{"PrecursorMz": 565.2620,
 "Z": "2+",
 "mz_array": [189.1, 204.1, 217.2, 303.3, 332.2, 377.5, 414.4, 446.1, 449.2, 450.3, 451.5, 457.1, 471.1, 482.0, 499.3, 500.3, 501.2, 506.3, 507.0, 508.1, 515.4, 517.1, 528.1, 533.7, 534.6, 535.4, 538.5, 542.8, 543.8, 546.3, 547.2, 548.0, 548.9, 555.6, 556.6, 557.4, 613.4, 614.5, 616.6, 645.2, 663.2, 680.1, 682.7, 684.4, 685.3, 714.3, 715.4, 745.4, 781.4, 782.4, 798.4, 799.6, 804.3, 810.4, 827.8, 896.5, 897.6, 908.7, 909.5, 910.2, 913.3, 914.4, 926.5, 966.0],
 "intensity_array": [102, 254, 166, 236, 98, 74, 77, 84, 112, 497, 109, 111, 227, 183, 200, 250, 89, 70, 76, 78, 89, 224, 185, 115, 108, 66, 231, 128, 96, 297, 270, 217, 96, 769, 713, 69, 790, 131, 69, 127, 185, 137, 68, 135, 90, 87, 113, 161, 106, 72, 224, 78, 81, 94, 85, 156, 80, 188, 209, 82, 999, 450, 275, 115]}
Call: SEDNAYFVGK [0.99]
Modifications: none
Monoisotopic mass: 1128.5088 Da
Precursor error: +0.6 ppm
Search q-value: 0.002
Protein's organism: Serendipita vermifera
Ions assigned:
mz,ion
189.1,a2
204.1,y2
217.2,b2
303.3,y3
332.2,b3
446.1,b4
450.3,y4
499.3,b5-H2O
500.3,b5-NH3
501.2,b5-NH3 isotope
517.1,b5
613.4,y5
614.5,y5 isotope
663.2,b6-NH3
680.1,b6
684.4,y6
798.4,y7
799.6,y7 isotope
909.5,b8-NH3
913.3,y8
914.4,y8 isotope
926.5,b8

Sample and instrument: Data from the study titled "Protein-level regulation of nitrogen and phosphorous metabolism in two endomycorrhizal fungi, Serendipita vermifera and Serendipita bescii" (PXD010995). The sample derives from Serendipita vermifera MAFF 305830. Peptides were generated by digestion with trypsin. Expect fragment mass errors of up to 0.5 m/z.